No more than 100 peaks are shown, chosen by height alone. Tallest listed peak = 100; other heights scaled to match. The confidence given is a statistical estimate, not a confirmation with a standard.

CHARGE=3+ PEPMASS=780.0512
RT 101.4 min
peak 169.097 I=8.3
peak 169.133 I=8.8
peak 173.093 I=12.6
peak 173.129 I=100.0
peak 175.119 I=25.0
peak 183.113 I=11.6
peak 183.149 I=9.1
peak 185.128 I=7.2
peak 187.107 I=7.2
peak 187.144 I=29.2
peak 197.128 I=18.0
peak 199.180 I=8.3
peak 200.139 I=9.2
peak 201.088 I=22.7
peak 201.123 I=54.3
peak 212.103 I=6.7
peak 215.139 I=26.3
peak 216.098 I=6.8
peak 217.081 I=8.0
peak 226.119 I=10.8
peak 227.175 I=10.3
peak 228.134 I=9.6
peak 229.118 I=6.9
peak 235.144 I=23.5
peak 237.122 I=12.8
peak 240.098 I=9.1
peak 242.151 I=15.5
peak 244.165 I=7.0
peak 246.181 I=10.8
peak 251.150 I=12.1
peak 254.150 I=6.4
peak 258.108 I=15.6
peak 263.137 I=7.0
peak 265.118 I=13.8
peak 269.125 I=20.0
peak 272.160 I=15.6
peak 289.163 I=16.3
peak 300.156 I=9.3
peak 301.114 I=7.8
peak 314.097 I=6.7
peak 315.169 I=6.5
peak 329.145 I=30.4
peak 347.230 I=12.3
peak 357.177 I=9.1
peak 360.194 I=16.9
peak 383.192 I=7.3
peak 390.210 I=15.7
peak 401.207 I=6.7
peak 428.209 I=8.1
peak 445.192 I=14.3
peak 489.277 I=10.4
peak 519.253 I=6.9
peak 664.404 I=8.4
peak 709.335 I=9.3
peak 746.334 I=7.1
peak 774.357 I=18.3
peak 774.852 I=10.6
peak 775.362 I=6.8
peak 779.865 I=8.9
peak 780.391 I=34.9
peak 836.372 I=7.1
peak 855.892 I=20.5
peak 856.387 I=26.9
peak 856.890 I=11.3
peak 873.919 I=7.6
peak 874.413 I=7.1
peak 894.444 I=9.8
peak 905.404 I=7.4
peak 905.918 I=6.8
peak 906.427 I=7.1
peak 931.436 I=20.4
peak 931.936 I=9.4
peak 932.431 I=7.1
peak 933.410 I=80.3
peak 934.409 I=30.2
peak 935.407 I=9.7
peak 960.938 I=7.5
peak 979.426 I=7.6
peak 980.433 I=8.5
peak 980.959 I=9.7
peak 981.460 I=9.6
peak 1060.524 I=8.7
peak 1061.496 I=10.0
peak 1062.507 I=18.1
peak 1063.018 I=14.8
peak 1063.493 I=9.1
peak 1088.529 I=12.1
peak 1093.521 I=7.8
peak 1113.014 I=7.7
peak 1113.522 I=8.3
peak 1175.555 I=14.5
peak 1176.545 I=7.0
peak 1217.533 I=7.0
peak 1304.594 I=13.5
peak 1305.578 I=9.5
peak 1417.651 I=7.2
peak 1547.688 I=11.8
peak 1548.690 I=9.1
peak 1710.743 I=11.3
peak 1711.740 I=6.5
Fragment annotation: 175.119 y_1+, 390.210 y_3+, 519.253 y_4+, 836.372 y_7+, 933.410 y_8+, 1061.496 y_9+, 1175.555 y_10+, 1304.594 y_11+, 1417.651 y_12+, 709.335 y_12++, 873.919 y_15++, 931.436 y_16++, 980.959 y_17++, 1062.507 y_18++, 1113.014 y_19++, 215.139 b_2+, 197.128 b_2-H2O+, 360.194 b_3-H2O+, 187.144 a_2+, 774.357 prec-NH3+++, 357.177 internal-LEN, 445.192 internal-DSEL, 874.413 y_15++ isotope, 931.936 y_16++ isotope, 932.431 y_16++ 2nd isotope, 934.409 y_8+ isotope, 935.407 y_8+ 2nd isotope, 981.460 y_17++ isotope, 1063.018 y_18++ isotope, 1113.522 y_19++ isotope
Proposed peptide: ITYVDSELLENKPGMEEQSR
Match probability: 99%
Modifications: none | Elemental formula: C99H160N26O37S | Calculated mass: 2337.1158 Da | Bond coverage: 14 of 19 | Source protein: CTP synthase (ctps-1, A0A8S4QD99) | Position in protein: 363-382 | Organism: Caenorhabditis elegans

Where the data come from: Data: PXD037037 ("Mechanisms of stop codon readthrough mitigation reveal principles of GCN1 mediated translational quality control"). The study's record names Caenorhabditis elegans and Homo sapiens. Peptides were produced with trypsin as the protease. MS/MS on Q Exactive HF, fragmentation by HCD.